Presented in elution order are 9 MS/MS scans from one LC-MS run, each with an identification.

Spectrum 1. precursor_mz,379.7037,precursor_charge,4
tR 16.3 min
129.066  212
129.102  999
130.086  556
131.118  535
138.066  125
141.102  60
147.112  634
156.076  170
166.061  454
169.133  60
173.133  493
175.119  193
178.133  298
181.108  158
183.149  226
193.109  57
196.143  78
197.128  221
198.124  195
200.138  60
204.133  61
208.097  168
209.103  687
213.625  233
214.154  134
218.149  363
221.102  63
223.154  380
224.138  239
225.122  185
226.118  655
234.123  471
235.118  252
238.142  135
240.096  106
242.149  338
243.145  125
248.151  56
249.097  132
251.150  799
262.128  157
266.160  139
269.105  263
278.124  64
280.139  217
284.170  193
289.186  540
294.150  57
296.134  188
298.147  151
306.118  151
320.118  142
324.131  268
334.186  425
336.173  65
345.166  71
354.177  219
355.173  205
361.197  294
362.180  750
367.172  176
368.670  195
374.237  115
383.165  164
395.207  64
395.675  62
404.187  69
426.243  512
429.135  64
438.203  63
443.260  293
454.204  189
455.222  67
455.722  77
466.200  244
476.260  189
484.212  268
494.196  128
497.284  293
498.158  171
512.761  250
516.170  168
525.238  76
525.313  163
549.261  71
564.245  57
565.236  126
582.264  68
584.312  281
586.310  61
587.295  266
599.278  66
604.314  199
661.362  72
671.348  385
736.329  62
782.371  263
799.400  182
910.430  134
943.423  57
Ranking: {"LQLHPQQSSAHAAK": "99%"}
Marked peaks: y(1) (147.112); y(2) (218.149); y(3) (289.186); y(4) (426.243); y(4)(2+) (213.625); y(5) (497.284); y(6) (584.312); y(7) (671.348); y(7)(2+) (336.173); y(8) (799.400); y(10)(2+) (512.761); b(2) (242.149); y(1)-H2O (129.102); y(1)-NH3 (130.086); y(2)-H2O (200.138); y(8)-NH3 (782.371); y(9)-NH3 (910.430); y(9)-NH3(2+) (455.722); b(2)-H2O (224.138); b(2)-NH3 (225.122); a(2) (214.154); internal SAH-H2O (278.124); internal AHA (280.139); internal SAH (296.134); internal PQQ (354.177); internal SAHA (367.172); internal SSAH (383.165); internal QLHP (476.260); internal PQQSSA (599.278)

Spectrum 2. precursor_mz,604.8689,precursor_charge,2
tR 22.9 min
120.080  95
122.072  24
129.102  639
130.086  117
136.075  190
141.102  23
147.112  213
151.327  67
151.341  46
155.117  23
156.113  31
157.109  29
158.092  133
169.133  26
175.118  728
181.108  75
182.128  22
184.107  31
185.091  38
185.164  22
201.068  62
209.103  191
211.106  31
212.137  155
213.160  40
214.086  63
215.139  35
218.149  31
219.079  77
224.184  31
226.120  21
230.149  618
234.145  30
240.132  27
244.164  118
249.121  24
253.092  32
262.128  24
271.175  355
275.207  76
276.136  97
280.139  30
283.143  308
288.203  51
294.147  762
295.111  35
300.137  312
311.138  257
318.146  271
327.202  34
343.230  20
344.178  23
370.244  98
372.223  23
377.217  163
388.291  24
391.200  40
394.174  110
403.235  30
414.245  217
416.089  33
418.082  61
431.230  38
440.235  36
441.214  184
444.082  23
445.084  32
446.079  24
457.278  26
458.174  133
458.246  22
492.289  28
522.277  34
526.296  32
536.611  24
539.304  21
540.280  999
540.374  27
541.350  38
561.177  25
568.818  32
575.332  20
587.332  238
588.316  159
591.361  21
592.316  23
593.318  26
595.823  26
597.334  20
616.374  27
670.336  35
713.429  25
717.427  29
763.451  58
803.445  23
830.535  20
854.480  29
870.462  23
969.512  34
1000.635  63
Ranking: {"HAAVLVETIKK": "90%"}
Marked peaks: y(1) (147.112); y(2) (275.207); y(3) (388.291); y(7) (830.535); y(9) (1000.635); b(2) (209.103); b(3) (280.139); b(5) (492.289); b(6) (591.361); y(1)-H2O (129.102); y(1)-NH3 (130.086); b(3)-H2O (262.128); b(8)-H2O (803.445); a(2) (181.108)

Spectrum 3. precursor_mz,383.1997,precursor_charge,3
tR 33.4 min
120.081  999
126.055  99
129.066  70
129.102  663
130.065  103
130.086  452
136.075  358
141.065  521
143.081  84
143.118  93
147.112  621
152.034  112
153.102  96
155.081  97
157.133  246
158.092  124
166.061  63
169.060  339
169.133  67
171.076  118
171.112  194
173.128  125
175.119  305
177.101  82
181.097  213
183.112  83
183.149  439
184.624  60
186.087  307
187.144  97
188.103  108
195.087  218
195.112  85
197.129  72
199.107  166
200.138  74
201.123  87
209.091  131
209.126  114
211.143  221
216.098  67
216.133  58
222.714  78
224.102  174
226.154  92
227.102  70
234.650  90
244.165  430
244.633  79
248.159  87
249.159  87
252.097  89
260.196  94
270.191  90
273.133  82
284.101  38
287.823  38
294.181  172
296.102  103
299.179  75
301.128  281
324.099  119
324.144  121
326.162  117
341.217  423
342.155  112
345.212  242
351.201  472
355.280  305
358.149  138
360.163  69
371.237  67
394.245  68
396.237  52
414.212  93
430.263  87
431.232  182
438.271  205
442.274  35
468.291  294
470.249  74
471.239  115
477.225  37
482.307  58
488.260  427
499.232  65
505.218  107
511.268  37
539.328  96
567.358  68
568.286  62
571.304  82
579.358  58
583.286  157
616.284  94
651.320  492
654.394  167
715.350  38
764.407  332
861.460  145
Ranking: {"ANTPLYHGFK": "99%"}
Marked peaks: y(1) (147.112); y(2) (294.181); y(3) (351.201); y(4) (488.260); y(4)(2+) (244.633); y(5) (651.320); y(5)(2+) (326.162); y(6) (764.407); y(7) (861.460); y(7)(2+) (431.232); y(7)(3+) (287.823); b(2) (186.087); y(1)-H2O (129.102); y(1)-NH3 (130.086); y(4)-H2O (470.249); y(4)-NH3 (471.239); b(2)-NH3 (169.060); a(2) (158.092); internal HGF (342.155); internal YHG (358.149); internal LYH (414.212); internal YHGF (505.218); internal PLYH (511.268); internal PLYHG (568.286); internal PLYHGF (715.350); Imm-F (120.081); Imm-Y (136.075)

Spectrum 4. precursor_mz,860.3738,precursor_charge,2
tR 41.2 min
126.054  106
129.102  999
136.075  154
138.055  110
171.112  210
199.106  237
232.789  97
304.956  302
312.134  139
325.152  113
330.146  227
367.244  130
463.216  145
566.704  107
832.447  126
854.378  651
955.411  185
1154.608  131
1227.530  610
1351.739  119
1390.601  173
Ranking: {"TPMYGSQTPMYGSGSR": "90%"}
Marked peaks: y(5) (463.216); y(8) (854.378); y(9) (955.411); y(12) (1227.530); y(13) (1390.601); b(2) (199.106); b(3) (330.146); b(3)-H2O (312.134); a(2) (171.112); Imm-Y (136.075)

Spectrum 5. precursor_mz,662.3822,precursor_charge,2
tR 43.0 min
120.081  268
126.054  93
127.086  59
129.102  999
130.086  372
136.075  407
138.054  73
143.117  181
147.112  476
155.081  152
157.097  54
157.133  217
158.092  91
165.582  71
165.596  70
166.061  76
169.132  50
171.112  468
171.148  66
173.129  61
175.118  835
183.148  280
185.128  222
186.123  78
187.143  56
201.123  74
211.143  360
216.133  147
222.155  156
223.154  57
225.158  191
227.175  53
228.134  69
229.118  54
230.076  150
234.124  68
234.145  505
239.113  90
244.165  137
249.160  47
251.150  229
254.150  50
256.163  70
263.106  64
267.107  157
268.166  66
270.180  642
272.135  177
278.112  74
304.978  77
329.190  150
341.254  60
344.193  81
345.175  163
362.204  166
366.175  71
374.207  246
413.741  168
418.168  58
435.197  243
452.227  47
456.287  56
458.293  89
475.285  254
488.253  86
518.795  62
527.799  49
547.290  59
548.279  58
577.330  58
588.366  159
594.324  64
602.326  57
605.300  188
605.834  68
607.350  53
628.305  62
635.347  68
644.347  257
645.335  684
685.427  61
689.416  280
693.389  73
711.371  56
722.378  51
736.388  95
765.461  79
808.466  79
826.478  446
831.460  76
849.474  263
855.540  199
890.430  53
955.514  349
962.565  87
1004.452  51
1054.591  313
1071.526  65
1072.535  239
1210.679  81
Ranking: {"IGVVEHTLLQSK": "99%"}
Marked peaks: y(1) (147.112); y(2) (234.145); y(3) (362.204); y(4) (475.285); y(5) (588.366); y(6) (689.416); y(7) (826.478); y(7)(2+) (413.741); y(8) (955.514); y(9) (1054.591); y(9)(2+) (527.799); y(10)(2+) (577.330); y(11) (1210.679); y(11)(2+) (605.834); b(2) (171.112); b(3) (270.180); b(6) (635.347); b(7) (736.388); b(8) (849.474); b(9) (962.565); y(1)-H2O (129.102); y(1)-NH3 (130.086); y(2)-H2O (216.133); y(3)-H2O (344.193); y(3)-NH3 (345.175); y(7)-H2O (808.466); y(9)-H2O(2+) (518.795); b(8)-H2O (831.460); a(2) (143.117); a(6) (607.350); internal GVV (256.163); internal VEH (366.175)

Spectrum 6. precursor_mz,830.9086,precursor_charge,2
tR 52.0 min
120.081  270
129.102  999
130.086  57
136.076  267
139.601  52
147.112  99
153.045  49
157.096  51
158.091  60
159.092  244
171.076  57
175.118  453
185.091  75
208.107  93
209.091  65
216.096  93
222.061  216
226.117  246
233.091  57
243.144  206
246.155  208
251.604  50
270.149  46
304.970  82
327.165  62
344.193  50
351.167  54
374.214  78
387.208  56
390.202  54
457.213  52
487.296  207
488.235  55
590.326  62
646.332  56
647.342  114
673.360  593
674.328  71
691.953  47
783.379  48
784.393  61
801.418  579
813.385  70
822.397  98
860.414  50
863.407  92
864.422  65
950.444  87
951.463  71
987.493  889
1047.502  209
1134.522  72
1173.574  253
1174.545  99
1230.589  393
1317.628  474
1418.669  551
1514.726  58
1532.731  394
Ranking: {"KNTSGWWQGELQAR": "99%"}
Marked peaks: y(1) (175.118); y(2) (246.155); y(3) (374.214); y(4) (487.296); y(6) (673.360); y(7) (801.418); y(8) (987.493); y(9) (1173.574); y(10) (1230.589); y(11) (1317.628); y(12) (1418.669); y(13) (1532.731); b(2) (243.144); b(3) (344.193); b(6) (674.328); y(1)-NH3 (158.091); y(7)-NH3 (784.393); y(13)-H2O (1514.726); b(2)-NH3 (226.117); b(3)-NH3 (327.165); a(6) (646.332); precursor-NH3(2+) (822.397); internal NT (216.096); Imm-W (159.092)

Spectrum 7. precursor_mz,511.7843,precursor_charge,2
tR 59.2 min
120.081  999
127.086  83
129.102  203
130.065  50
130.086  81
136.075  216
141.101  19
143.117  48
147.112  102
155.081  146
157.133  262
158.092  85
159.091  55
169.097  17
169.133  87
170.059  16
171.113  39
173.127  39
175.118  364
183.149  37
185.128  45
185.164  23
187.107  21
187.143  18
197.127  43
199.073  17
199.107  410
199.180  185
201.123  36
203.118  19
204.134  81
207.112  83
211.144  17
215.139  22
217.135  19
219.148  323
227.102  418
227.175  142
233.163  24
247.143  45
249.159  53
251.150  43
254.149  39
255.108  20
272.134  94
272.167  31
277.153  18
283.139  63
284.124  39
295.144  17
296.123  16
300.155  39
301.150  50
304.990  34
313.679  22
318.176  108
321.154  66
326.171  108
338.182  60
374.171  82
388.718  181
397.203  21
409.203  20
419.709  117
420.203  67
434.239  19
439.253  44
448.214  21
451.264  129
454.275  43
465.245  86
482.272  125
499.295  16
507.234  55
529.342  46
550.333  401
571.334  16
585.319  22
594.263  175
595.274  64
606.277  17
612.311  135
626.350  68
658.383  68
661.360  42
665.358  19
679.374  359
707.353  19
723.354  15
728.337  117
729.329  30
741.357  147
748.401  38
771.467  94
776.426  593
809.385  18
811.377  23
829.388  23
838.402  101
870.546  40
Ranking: {"VFPEVLYR": "99%"}
Marked peaks: y(1) (175.118); y(2) (338.182); y(3) (451.264); y(4) (550.333); y(5) (679.374); y(6) (776.426); y(6)(2+) (388.718); b(2) (247.143); y(1)-NH3 (158.092); y(2)-NH3 (321.154); y(3)-NH3 (434.239); y(5)-H2O (661.360); a(2) (219.148); internal PE-CO (199.107); internal PE (227.102); internal LY-CO (249.159); internal LY (277.153); internal PEV (326.171); internal FPE (374.171); internal PEVL (439.253); Imm-F (120.081); Imm-Y (136.075)

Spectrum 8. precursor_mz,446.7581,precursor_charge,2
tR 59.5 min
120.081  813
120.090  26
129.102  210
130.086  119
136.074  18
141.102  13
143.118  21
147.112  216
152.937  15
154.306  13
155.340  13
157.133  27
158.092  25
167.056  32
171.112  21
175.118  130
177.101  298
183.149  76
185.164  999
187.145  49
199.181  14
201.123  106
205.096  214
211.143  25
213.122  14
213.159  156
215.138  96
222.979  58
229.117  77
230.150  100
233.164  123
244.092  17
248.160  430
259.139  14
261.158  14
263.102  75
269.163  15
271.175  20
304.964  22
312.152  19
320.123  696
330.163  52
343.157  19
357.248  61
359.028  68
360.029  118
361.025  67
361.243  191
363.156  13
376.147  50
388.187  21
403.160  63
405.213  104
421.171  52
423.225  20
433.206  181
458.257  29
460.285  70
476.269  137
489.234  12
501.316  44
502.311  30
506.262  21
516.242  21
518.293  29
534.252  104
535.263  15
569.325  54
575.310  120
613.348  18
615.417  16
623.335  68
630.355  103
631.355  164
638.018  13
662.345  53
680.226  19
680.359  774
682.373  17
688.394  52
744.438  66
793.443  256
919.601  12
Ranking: {"VLGFDLTK": "99%"}
Marked peaks: y(1) (147.112); y(2) (248.160); y(3) (361.243); y(4) (476.269); y(5) (623.335); y(6) (680.359); y(7) (793.443); b(2) (213.159); y(1)-H2O (129.102); y(1)-NH3 (130.086); y(2)-H2O (230.150); y(4)-H2O (458.257); y(6)-H2O (662.345); a(2) (185.164); internal LG-CO (143.118); internal LG (171.112); internal GF-CO (177.101); internal LT-CO (187.145); internal DL-CO (201.123); internal GF (205.096); internal LT (215.138); internal DL (229.117); internal FD (263.102); internal DLT-H2O (312.152); internal GFD (320.123); internal DLT (330.163); internal LGFD (433.206); Imm-F (120.081)

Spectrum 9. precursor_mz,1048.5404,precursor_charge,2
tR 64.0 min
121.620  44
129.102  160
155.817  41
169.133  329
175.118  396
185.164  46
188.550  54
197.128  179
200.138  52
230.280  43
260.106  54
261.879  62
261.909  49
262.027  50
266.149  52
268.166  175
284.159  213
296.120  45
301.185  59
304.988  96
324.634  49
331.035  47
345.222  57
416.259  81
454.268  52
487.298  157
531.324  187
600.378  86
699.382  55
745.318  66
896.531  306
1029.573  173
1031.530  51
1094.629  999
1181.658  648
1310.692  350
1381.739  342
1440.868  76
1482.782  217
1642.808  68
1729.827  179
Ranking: {"GLPVSC(+57.02)TAESPTPQALAAGIR": "99%"}
Marked peaks: y(1) (175.118); y(3) (345.222); y(4) (416.259); y(5) (487.298); y(6) (600.378); y(9) (896.531); y(11) (1094.629); y(12) (1181.658); y(13) (1310.692); y(14) (1381.739); y(15) (1482.782); y(16) (1642.808); y(17) (1729.827); b(3) (268.166); b(5) (454.268); internal PV-CO (169.133); internal PV (197.128); internal PVS-H2O (266.149); internal PVS (284.159)

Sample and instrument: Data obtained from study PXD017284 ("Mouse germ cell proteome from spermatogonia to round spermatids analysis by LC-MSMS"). The sample derives from Mus musculus. Experimental condition: material: male germ cells; fraction: fraction 4. The enzyme used for digestion was trypsin. Instrument and fragmentation method: Q Exactive HF, HCD.